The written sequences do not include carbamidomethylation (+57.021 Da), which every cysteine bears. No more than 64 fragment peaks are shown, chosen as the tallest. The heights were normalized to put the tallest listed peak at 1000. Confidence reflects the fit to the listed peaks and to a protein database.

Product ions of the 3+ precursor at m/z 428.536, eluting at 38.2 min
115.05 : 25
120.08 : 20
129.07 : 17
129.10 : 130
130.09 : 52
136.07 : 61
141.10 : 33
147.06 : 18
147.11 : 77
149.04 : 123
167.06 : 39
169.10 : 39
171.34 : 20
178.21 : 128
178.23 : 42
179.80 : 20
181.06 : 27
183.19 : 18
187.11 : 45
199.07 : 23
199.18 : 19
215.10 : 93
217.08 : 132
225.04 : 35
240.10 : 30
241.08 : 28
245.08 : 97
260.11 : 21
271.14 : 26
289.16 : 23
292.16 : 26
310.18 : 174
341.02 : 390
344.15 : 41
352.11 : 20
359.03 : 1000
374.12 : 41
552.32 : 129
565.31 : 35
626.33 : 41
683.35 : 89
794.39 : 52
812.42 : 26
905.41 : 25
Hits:
  VDEEQMK(gg)YK (prob. 0.99)
Mods: a diglycine remnant of ubiquitin on K7 | Monoisotopic mass: 1282.5864 Da | Matched intensity: 28% | Cleavages seen: 6 of 8 | From protein: X-ray repair cross-complementing protein 5 (XRCC5, P13010) | Protein's organism: Homo sapiens | Neutral mass: 1282.586 Da
Annotation:
129.10 y1-H2O
130.09 y1-NH3
136.07 imm. Y
147.11 y1
187.11 a2
215.10 b2
292.16 y2-H2O
310.18 y2
344.15 b3
374.12 int. DEE
552.32 y3
683.35 y4
794.39 y5-NH3

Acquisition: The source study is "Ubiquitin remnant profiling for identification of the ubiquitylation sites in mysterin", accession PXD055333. organism=Homo sapiens. Experimental condition: strain: HEK293T; material: cells; genotype: mysterin RING finger mutant (H4014N) overexpression; extract: K-ε-GG ubiquitin remnant peptide enrichment. Proteins were cut into peptides with trypsin. The instrument was Orbitrap Fusion Lumos, and the fragmentation method was HCD.